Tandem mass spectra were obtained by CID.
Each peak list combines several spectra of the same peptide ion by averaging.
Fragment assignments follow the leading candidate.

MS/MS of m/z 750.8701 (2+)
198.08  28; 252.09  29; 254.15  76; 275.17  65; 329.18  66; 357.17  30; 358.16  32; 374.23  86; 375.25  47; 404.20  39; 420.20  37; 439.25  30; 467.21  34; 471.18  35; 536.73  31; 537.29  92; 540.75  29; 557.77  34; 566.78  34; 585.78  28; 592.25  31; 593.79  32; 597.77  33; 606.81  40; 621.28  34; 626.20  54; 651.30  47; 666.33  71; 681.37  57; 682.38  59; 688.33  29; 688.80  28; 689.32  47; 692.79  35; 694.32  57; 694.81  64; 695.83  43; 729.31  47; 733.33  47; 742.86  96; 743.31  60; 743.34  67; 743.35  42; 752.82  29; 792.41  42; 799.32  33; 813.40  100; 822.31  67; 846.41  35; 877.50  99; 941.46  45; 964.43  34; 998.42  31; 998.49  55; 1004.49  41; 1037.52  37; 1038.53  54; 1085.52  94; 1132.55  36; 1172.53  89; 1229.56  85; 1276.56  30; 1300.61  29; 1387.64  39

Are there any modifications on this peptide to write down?
No, none to report.

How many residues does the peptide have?
14 residues long.

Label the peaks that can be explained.
y6 at 813.40; y9 at 1085.52; y4 at 537.29; y10 at 1172.53; y3 at 374.23; y11 at 1229.56; b3-18 at 254.15; y5 at 666.33; b4 at 329.18; y2 at 275.17; y13^2 13C at 694.81; y13^2 at 694.32; y8 at 998.49; y7 at 941.46; y13 at 1387.64; b10 at 964.43; y12 at 1300.61; b8 at 688.33

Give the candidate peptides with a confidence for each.
ISAGSSGQFEYVQK (high)

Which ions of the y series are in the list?
y2, y3, y4, y5, y6, y7, y8, y9, y10, y11, y12 and y13.